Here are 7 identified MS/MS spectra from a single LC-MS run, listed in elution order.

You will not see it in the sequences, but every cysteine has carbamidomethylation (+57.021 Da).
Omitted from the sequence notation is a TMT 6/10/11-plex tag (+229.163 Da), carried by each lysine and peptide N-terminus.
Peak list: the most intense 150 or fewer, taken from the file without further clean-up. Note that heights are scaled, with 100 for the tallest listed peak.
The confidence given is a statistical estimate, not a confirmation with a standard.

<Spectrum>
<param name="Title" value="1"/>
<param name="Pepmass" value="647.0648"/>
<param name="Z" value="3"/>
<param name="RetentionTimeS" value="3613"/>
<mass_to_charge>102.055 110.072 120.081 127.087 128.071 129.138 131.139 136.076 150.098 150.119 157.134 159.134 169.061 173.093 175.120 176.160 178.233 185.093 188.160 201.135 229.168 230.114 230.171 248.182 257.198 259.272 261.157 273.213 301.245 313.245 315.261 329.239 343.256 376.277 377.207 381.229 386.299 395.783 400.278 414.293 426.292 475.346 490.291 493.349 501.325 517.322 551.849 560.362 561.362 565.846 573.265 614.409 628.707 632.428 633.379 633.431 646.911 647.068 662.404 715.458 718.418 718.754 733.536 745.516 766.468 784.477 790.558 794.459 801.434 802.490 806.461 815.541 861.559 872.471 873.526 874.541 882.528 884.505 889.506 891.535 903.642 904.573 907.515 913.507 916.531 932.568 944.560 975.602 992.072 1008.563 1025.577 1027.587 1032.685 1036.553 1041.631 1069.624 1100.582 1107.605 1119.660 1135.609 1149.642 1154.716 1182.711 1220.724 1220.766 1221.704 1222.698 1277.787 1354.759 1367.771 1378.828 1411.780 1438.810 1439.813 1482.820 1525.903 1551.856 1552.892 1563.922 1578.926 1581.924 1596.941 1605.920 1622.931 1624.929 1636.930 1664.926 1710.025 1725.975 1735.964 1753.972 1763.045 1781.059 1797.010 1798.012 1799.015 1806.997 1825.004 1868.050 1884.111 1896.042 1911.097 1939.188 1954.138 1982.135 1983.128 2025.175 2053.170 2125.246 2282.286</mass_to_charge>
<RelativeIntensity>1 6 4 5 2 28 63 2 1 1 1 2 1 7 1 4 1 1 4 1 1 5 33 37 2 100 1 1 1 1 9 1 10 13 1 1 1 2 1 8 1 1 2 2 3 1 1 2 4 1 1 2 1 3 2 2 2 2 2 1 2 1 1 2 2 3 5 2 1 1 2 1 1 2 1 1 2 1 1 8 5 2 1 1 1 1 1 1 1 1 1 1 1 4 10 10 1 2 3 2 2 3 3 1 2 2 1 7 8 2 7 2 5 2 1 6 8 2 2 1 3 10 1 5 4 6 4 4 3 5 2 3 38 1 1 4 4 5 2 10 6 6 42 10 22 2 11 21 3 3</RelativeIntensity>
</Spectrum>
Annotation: {"102.055": "E immonium", "120.081": "F immonium", "129.138": "tag reporter", "131.139": "tag reporter", "230.171": "intact tag", "315.261": "a1+", "343.256": "b1+", "376.277": "y1+", "386.299": "a2+", "395.783": "y3++", "414.293": "b2+", "561.362": "b3+", "647.068": "p+++", "662.404": "b4+", "733.536": "y2+", "790.558": "y3+", "806.461": "b6+", "889.506": "b7-H2O+", "903.642": "y4+", "907.515": "b7+", "1008.563": "a8+", "1032.685": "y5+", "1036.553": "b8+", "1149.642": "b9+", "1220.766": "y7+", "1277.787": "y8+", "1378.828": "y9+", "1525.903": "y10+", "1563.922": "b11+", "1578.926": "y11-H2O+", "1596.941": "y11+", "1939.188": "p+"}
Shortlist:
1. IAFTGSTEIGKK, probability 99%

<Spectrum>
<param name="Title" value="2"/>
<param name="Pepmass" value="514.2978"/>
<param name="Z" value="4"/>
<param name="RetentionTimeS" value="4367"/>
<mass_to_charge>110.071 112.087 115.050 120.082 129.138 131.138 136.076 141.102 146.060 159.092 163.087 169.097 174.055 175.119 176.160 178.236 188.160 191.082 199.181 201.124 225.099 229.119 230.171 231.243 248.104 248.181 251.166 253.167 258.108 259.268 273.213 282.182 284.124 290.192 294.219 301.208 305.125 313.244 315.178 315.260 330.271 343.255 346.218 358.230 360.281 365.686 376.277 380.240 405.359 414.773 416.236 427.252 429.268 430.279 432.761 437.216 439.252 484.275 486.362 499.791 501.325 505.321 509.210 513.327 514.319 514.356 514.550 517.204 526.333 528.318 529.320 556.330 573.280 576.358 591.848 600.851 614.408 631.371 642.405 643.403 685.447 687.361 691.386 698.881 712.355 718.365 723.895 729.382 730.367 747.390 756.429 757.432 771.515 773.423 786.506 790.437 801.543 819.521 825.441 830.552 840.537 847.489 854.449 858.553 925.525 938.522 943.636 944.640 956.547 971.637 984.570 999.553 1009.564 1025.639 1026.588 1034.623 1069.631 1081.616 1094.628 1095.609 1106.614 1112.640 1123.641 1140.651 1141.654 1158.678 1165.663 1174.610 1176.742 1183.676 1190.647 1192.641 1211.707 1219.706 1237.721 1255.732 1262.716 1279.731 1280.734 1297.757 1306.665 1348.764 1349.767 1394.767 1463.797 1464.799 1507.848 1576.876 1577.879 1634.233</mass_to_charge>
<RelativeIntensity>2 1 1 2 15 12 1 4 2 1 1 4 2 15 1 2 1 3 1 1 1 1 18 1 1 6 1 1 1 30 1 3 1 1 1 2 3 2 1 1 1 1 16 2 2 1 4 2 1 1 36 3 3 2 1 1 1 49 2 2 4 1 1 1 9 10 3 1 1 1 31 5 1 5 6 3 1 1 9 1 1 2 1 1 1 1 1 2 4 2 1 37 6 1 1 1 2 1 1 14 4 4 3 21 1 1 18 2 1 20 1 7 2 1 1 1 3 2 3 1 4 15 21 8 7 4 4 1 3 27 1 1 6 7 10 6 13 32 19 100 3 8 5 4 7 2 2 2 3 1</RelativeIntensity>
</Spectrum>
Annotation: {"112.087": "R-NH3 immonium", "120.082": "F immonium", "129.138": "tag reporter", "131.138": "tag reporter", "141.102": "internal-PA-CO", "169.097": "internal-PA", "175.119": "y1+", "201.124": "internal-DI-CO", "229.119": "internal-DI", "230.171": "intact tag", "273.213": "a1+", "282.182": "internal-PAL", "284.124": "internal-DPA", "301.208": "b1+", "365.686": "y6-NH3++", "416.236": "b2+", "437.216": "y3+", "439.252": "y15++++", "499.791": "y8-H2O++", "501.325": "a3+", "529.320": "b3+", "556.330": "y9-H2O++", "573.280": "internal-PGRFD", "591.848": "y10-H2O++", "600.851": "y10++", "614.408": "a4+", "642.405": "b4+", "643.403": "b4+ M+1", "729.382": "y6-H2O+", "730.367": "y6-NH3+", "747.390": "y6+", "757.432": "b5+", "925.525": "b7+", "999.553": "y8-NH3+", "1112.640": "y9-NH3+", "1183.676": "y10-NH3+", "1279.731": "y11-H2O+", "1280.734": "y11-H2O+ M+1", "1297.757": "y11+", "1394.767": "y12-H2O+", "1507.848": "y13-H2O+"}
Shortlist:
1. ADILDPALLRPGRFDR, probability 99%

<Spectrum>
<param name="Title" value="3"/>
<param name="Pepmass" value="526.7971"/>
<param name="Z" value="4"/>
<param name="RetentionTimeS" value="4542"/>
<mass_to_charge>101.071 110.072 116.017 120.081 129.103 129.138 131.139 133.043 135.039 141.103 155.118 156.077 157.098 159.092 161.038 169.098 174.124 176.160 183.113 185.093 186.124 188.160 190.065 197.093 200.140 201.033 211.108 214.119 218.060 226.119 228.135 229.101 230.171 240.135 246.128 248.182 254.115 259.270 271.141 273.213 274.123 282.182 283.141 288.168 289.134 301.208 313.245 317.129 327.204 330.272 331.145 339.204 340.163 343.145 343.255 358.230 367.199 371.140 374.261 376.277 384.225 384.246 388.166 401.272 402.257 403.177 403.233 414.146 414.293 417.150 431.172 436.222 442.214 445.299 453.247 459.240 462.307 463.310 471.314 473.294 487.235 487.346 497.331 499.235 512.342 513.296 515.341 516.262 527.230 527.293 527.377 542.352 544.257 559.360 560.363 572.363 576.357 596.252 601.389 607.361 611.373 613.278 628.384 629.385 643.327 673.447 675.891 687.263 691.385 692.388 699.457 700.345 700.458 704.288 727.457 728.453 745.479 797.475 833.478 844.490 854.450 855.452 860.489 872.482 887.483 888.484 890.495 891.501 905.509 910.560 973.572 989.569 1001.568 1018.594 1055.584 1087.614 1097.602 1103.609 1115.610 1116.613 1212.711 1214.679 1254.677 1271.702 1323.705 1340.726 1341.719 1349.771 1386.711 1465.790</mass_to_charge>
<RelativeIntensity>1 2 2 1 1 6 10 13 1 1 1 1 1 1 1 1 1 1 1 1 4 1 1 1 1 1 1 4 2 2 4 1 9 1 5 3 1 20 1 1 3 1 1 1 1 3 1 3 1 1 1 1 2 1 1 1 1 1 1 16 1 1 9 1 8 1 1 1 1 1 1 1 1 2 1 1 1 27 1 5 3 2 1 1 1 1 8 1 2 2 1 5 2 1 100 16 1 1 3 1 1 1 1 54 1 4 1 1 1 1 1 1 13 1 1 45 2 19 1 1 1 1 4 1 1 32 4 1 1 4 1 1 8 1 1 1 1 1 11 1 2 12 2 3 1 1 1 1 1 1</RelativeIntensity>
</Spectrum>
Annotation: {"129.103": "internal-GV-CO", "129.138": "tag reporter", "131.139": "tag reporter", "133.043": "C(cam) immonium", "157.098": "internal-GV", "185.093": "internal-PS", "186.124": "internal-NV-CO", "190.065": "internal-GC-CO", "200.140": "internal-LN-CO", "214.119": "internal-NV", "218.060": "internal-GC", "228.135": "internal-LN", "230.171": "intact tag", "246.128": "internal-CL-CO", "271.141": "internal-NVG", "273.213": "a1+", "274.123": "internal-CL", "301.208": "b1+", "317.129": "internal-GVC", "327.204": "internal-LNV", "331.145": "internal-GCI", "374.261": "a2+", "376.277": "y1+", "384.225": "internal-LNVG", "384.246": "b2-H2O+", "388.166": "internal-CLN", "402.257": "b2+", "431.172": "internal-NVGC", "445.299": "y2-H2O+", "463.310": "y2+", "487.235": "internal-VCLN", "487.346": "a3+", "497.331": "b3-H2O+", "515.341": "b3+", "542.352": "y3-H2O+", "560.363": "y3+", "572.363": "b4+", "601.389": "a5+", "611.373": "b5-H2O+", "629.385": "b5+", "673.447": "y4+", "700.458": "a6+", "728.453": "b6+", "833.478": "y5+", "860.489": "a7+", "872.482": "y6-H2O+", "888.484": "b7+", "890.495": "y6+", "891.501": "y6+ M+1", "973.572": "a8+", "989.569": "y7+", "1001.568": "b8+", "1087.614": "a9+", "1097.602": "b9-H2O+", "1103.609": "y8+", "1115.610": "b9+", "1116.613": "b9+ M+1", "1214.679": "b10+", "1254.677": "b11-NH3+", "1271.702": "b11+"}
Shortlist:
1. ATLGGVCLNVGCIPSK, probability 99%

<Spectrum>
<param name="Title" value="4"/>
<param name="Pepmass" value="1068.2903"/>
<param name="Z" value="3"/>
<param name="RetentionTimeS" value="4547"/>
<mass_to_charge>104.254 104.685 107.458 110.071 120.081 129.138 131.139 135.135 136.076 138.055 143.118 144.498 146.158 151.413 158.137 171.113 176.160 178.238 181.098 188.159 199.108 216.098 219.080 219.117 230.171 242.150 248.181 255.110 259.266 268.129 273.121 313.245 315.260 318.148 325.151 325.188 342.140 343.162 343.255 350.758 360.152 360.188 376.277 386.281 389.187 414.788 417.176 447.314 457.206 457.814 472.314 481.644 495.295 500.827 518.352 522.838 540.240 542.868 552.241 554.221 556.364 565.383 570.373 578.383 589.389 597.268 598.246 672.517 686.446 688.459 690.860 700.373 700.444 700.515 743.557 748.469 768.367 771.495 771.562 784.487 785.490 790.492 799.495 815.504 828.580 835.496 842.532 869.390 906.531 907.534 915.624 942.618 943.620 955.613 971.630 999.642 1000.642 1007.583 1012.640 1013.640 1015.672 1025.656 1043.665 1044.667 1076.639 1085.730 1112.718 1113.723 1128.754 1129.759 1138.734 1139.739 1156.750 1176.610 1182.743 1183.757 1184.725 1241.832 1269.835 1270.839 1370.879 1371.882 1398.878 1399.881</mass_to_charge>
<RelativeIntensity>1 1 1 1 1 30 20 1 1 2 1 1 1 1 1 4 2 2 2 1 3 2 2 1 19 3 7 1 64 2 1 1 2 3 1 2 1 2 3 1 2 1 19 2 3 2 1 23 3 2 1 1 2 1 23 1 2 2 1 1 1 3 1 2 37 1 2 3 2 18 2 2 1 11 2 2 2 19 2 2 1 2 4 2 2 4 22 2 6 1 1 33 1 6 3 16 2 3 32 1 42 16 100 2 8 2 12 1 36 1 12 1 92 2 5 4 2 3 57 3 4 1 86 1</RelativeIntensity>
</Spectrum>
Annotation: {"129.138": "tag reporter", "131.139": "tag reporter", "143.118": "internal-GI-CO", "171.113": "internal-GI", "181.098": "internal-PT-H2O", "199.108": "internal-PT", "216.098": "internal-NT", "219.080": "internal-AM(ox)", "230.171": "intact tag", "242.150": "internal-GLA", "255.110": "internal-GNT-H2O", "273.121": "internal-GNT", "315.260": "a1+", "318.148": "internal-AM(ox)V", "343.162": "internal-PTSG", "343.255": "b1+", "350.758": "b2++", "360.152": "internal-TSGN", "376.277": "y1+", "386.281": "b3++", "389.187": "internal-GLAM(ox)", "414.788": "b4++", "447.314": "y2+", "457.206": "internal-PTSGN", "518.352": "y3+", "589.389": "y4+", "672.517": "a2+", "688.459": "y5+", "700.515": "b2+", "743.557": "a3+", "748.469": "b10++", "771.495": "y6-CH4SO+", "828.580": "b4+", "835.496": "y6+", "842.532": "y7-CH4SO+", "906.531": "y7+", "907.534": "y7+ M+1", "942.618": "b5+", "943.620": "b5+ M+1", "955.613": "y8-CH4SO+", "1012.640": "y9-CH4SO+", "1013.640": "y9-CH4SO+ M+1", "1015.672": "a6+", "1025.656": "b6-H2O+", "1043.665": "b6+", "1044.667": "b6+ M+1", "1076.639": "y9+", "1128.754": "a7+", "1129.759": "a7+ M+1", "1138.734": "b7-H2O+", "1139.739": "b7-H2O+ M+1", "1156.750": "b7+", "1182.743": "y11-CH4SO+", "1241.832": "a8+", "1269.835": "b8+", "1270.839": "b8+ M+1", "1370.879": "a9+", "1371.882": "a9+ M+1", "1398.878": "b9+", "1399.881": "b9+ M+1"}
Shortlist:
1. LKAGNTIIEPTSGNTGIGLAM(ox)VAAAK picked at isotope +1, probability 90%

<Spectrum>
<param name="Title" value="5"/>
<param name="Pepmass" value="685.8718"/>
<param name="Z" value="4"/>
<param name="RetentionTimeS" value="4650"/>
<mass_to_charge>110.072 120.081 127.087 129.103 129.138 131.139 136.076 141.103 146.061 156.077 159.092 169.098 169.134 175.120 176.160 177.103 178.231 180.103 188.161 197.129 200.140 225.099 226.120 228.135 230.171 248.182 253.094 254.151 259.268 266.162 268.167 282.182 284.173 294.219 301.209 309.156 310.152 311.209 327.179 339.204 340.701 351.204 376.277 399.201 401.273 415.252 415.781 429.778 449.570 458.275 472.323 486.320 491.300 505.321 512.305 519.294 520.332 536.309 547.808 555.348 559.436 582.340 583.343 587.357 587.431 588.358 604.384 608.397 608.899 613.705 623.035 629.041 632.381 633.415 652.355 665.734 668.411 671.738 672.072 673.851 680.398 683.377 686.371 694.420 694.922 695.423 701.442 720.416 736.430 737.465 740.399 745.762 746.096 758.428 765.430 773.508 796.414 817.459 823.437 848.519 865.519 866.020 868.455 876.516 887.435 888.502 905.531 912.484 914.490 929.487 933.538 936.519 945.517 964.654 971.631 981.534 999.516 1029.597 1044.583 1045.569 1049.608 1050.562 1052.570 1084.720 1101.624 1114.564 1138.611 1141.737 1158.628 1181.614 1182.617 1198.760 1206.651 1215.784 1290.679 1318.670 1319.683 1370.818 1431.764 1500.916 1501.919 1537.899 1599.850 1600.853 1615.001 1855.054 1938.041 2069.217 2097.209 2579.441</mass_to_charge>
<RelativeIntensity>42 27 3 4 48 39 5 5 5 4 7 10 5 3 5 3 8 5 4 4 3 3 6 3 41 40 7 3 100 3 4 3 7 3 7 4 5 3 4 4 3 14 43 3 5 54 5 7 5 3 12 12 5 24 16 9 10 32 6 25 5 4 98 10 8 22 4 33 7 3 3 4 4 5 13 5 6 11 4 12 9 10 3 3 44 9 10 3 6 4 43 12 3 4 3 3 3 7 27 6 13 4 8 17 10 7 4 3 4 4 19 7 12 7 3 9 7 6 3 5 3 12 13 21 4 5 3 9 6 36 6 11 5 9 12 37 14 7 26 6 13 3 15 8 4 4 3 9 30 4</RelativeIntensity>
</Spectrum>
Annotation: {"120.081": "F immonium", "129.138": "tag reporter", "131.139": "tag reporter", "226.120": "internal-GPA", "228.135": "internal-AGV", "230.171": "intact tag", "254.151": "internal-PVG", "282.182": "internal-PAL", "301.209": "b1+", "339.204": "internal-GPAL", "351.204": "internal-PPVG", "376.277": "y1+", "415.252": "b2+", "512.305": "b3+", "519.294": "internal-PAPPVG", "536.309": "y2+", "555.348": "a4+", "583.343": "b4+", "680.398": "b5+", "683.377": "y3+", "740.399": "y4+", "823.437": "y5-CH4SO+", "848.519": "a7+", "876.516": "b7+", "887.435": "y5+", "933.538": "b8+", "936.519": "y6-CH4SO+", "1050.562": "y7-CH4SO+", "1101.624": "b10+", "1114.564": "y7+", "1206.651": "y9-CH4SO+"}
Shortlist:
1. ANPAPPVGPALGQAGVNIM(ox)GFCK, probability 99%

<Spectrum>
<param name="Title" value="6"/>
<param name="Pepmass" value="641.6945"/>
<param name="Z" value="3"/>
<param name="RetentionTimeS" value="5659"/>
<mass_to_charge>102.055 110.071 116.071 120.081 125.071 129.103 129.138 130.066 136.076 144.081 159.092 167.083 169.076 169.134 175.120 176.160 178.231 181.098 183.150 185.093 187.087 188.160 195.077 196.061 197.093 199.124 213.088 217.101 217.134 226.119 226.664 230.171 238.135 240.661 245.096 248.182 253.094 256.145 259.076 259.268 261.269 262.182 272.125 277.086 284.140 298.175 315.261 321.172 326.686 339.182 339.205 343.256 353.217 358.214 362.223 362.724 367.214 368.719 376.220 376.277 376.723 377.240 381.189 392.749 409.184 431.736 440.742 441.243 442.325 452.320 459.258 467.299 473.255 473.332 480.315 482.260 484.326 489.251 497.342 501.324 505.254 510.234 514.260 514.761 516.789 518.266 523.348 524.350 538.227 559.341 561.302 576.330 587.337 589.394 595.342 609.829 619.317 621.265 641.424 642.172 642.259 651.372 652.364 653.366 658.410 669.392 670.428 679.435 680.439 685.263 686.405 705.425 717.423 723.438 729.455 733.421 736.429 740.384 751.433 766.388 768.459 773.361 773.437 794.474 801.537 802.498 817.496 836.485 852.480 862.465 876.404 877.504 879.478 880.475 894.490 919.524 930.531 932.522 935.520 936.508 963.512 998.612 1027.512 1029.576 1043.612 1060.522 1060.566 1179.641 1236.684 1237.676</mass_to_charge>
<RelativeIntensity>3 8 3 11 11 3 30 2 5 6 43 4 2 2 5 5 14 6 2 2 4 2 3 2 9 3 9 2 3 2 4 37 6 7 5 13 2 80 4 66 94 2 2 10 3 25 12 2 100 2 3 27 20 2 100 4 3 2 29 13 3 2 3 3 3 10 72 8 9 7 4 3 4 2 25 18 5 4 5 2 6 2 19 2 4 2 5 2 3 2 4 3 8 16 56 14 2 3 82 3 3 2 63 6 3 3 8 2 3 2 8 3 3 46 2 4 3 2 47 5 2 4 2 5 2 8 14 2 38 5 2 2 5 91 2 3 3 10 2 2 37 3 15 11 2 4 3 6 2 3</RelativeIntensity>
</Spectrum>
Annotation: {"120.081": "F immonium", "129.138": "tag reporter", "175.120": "y1+", "230.171": "intact tag", "315.261": "a1+", "343.256": "b1+", "442.325": "b2+", "467.299": "y4-NH3+", "484.326": "y4+", "589.394": "b3+", "670.428": "y6+", "729.455": "b5-CH4SO+", "736.429": "b4+", "817.496": "y7+", "932.522": "y8+", "1029.576": "y9+"}
Shortlist:
1. IVFM(ox)GTPDFSVPVLR, probability 90%

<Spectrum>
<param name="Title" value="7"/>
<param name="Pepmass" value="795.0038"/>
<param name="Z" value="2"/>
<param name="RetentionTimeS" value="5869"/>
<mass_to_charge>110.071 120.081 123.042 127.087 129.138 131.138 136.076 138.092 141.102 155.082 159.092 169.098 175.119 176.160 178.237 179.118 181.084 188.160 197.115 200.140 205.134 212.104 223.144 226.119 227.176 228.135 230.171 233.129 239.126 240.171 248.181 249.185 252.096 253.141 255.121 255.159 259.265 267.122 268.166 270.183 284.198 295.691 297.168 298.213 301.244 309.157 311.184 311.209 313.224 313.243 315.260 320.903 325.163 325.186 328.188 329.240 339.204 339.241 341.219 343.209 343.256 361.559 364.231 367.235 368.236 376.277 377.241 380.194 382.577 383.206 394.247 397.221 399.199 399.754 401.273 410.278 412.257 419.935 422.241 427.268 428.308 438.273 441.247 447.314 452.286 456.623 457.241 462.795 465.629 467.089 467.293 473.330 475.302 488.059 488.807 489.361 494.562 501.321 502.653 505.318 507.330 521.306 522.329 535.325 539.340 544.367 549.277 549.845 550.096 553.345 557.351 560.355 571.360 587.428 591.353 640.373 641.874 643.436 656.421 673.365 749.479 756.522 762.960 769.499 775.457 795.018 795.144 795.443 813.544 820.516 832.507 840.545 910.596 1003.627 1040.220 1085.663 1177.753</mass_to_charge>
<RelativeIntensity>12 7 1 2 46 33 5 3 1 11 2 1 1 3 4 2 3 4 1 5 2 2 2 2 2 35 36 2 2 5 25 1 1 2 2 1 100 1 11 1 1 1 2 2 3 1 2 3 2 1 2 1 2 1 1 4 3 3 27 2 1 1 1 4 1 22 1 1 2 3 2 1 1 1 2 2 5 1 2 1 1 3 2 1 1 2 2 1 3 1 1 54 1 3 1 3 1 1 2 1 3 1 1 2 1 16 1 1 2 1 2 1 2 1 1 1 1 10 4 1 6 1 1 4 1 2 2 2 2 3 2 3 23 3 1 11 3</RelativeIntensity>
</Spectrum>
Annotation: {"129.138": "tag reporter", "131.138": "tag reporter", "136.076": "Y immonium", "230.171": "intact tag", "301.244": "a1+", "329.240": "b1+", "376.277": "y1+", "428.308": "b2+", "489.361": "y2+", "656.421": "b4+", "749.479": "y4+", "769.499": "b5+", "820.516": "y5+", "840.545": "b6+"}
Shortlist:
1. VVDLLAPYIK, probability 90%

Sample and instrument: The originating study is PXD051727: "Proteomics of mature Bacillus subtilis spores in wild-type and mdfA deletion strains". The sample analysed here came from Bacillus subtilis PY79. Conditions of this sample: strain: PY79; material: mature spores; extract: high pH reversed-phase peptide fraction; fraction: 7. Digest: trypsin. What were the spectra measured on? Orbitrap Fusion.